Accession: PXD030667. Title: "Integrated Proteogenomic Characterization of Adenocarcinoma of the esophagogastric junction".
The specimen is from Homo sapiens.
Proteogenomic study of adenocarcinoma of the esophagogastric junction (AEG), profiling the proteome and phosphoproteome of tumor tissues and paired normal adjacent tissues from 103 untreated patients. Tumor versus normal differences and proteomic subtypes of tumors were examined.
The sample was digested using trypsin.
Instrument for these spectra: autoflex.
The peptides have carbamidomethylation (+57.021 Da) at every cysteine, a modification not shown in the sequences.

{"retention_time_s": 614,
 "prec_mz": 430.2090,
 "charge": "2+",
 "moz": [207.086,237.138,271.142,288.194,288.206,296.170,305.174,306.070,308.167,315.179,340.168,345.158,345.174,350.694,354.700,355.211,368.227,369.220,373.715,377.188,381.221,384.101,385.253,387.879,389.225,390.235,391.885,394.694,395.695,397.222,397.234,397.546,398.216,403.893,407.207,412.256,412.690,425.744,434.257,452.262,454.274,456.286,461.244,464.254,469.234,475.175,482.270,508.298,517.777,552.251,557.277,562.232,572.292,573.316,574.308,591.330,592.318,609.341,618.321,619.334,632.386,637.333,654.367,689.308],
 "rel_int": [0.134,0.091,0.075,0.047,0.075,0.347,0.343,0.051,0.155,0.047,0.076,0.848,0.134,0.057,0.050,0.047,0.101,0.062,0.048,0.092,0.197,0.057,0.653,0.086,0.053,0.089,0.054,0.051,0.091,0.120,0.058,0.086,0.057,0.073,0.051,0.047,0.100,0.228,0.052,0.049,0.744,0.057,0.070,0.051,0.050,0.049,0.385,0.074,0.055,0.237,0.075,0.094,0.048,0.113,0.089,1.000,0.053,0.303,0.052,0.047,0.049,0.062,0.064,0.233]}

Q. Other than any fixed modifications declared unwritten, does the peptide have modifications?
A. Yes, namely phosphorylation on S4.

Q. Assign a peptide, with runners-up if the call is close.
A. AVHS(ph)PIR, very high

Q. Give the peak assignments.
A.
- 288.206: y(2)
- 385.253: y(3)
- 552.251: y(4)
- 689.308: y(5)
- 345.158: y(5)++
- 394.694: y(6)++
- 308.167: b(3)
- 475.175: b(4)
- 368.227: y(3)-NH3
- 454.274: y(4)-H3PO4
- 591.330: y(5)-H3PO4
- 296.170: y(5)-H3PO4++
- 377.188: b(4)-H3PO4
- 381.221: prec-H3PO4++

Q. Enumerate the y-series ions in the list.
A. y2, y3, y4, y5 and y6.

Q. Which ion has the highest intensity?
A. m/z 591.330 is y(5)-H3PO4: the last 5 residues (HSPIR), charge 1+ after loss of phosphoric acid.

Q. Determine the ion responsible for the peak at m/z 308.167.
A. mz=308.167; ion=b(3); description=the first 3 residues (AVH), charge 1+